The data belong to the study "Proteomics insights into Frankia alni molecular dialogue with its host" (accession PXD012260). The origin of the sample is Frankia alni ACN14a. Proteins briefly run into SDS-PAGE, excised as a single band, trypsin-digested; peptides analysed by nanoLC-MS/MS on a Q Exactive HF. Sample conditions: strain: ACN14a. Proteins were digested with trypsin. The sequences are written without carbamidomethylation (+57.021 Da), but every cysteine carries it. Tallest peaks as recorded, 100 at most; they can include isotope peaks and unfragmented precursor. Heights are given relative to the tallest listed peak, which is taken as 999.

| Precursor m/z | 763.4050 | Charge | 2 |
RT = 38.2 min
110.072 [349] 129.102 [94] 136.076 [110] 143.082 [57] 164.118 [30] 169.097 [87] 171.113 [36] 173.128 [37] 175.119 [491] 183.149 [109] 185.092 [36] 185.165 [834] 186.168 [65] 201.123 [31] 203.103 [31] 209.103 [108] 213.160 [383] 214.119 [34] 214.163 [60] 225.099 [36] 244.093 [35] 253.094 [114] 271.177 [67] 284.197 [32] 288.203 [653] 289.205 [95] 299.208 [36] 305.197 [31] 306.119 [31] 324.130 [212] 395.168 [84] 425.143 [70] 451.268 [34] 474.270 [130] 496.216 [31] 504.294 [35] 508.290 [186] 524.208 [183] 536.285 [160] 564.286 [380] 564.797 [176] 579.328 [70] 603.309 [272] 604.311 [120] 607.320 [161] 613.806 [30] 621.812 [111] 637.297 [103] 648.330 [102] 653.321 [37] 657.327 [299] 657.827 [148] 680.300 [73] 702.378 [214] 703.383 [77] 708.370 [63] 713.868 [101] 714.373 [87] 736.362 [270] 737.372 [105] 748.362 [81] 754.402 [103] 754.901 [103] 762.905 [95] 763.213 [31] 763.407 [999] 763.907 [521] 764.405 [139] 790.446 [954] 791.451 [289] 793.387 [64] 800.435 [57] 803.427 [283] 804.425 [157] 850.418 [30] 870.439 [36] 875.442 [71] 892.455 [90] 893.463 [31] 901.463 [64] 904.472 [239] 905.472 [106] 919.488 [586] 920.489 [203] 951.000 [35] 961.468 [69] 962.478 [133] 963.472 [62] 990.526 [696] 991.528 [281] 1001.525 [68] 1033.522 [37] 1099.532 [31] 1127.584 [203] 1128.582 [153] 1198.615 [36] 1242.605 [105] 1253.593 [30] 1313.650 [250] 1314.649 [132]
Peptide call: VIADHAEPELYLR
Estimated probability: 99%
Mods: none
Monoisotopic mass: 1524.7936 Da
Precursor error: +1.2 ppm
Bond coverage: 10 of 12
Protein match: Thioredoxin domain-containing protein (FRAAL5494, Q0REI3)
Position in protein: 256-268
Observed mass: 1524.795 Da
Residues the ladder does not order: P8-L10
Ions assigned:
175.119 y1
288.203 y2
451.268 y3
790.446 y6
919.488 y7
990.526 y8
1127.584 y9
1242.605 y10
621.812 y10²⁺
1313.650 y11
657.327 y11²⁺
713.868 y12²⁺
213.160 b2
284.197 b3
536.285 b5
607.320 b6
736.362 b7
271.177 y2-NH3
185.165 a2
508.290 a5
579.328 a6
708.370 a7
754.402 precursor-H2O²⁺
763.407 precursor²⁺
209.103 internal HA
225.099 internal DH-CO
253.094 internal DH
324.130 internal ADH
395.168 internal ADHA
110.072 imm H
136.076 imm Y
186.168 a2 iso1
214.163 b2 iso1
289.205 y2 iso1
657.827 y11²⁺ iso1
714.373 y12²⁺ iso1
754.901 precursor-H2O²⁺ iso1
763.907 precursor²⁺ iso1
764.405 precursor²⁺ iso2
791.451 y6 iso1
920.489 y7 iso1
991.528 y8 iso1
1128.582 y9 iso1
1314.649 y11 iso1
Likely co-fragmented peptide: LVDGDHVGVSCNETTVEADLR (3+), giving y4 474.270, y5 603.309, b6 637.297, y6 702.378, b8 793.387, y7 803.427, b9 892.455, y8 904.472, y9 1033.522